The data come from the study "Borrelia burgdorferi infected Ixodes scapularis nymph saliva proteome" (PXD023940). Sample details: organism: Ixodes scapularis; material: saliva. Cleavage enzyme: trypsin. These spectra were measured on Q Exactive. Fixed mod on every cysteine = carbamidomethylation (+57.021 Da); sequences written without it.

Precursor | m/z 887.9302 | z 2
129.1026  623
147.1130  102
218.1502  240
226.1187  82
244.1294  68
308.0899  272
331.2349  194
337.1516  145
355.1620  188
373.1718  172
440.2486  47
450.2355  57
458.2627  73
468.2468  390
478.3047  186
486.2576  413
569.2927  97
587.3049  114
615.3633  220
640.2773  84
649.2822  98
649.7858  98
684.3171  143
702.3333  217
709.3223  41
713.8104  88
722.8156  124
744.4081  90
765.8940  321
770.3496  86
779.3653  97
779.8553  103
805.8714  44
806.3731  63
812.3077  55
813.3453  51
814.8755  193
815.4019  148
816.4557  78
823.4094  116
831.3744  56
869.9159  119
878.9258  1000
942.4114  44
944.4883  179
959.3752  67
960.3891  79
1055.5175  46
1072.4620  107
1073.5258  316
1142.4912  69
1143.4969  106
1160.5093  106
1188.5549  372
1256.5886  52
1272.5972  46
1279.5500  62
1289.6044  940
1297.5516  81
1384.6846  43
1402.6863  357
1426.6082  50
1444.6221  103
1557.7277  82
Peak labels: 147.1130 (y1), 218.1502 (y2), 331.2349 (y3), 478.3047 (y4), 615.3633 (y5), 744.4081 (y6), 944.4883 (y8), 1073.5258 (y9), 1188.5549 (y10), 1289.6044 (y11), 1402.6863 (y12), 765.8940 (y13++), 823.4094 (y14++), 373.1718 (b3), 486.2576 (b4), 587.3049 (b5), 702.3333 (b6), 831.3744 (b7), 1160.5093 (b10), 1297.5516 (b11), 649.2822 (b11++), 1444.6221 (b12), 722.8156 (b12++), 779.3653 (b13++), 814.8755 (b14++), 129.1026 (y1-H2O), 1055.5175 (y9-H2O), 1384.6846 (y12-H2O), 355.1620 (b3-H2O), 468.2468 (b4-H2O), 569.2927 (b5-H2O), 684.3171 (b6-H2O), 942.4114 (b8-H2O), 1142.4912 (b10-H2O), 1279.5500 (b11-H2O), 640.2773 (b11-H2O++), 1426.6082 (b12-H2O), 713.8104 (b12-H2O++), 770.3496 (b13-H2O++), 805.8714 (b14-H2O++), 806.3731 (b14-NH3++), 458.2627 (a4), 878.9258 (p-H2O++), 244.1294 (internal-DK), 649.7858 (b11++ isotope)
Sequences that fit:
* EDKLTDEEAEHFLAK - very strong, 99%
Mods: none | Precursor error: +2.1 ppm | Matched intensity: 83% | Cleavages seen: 13 of 14 | Order not shown by the fragments: E8-A9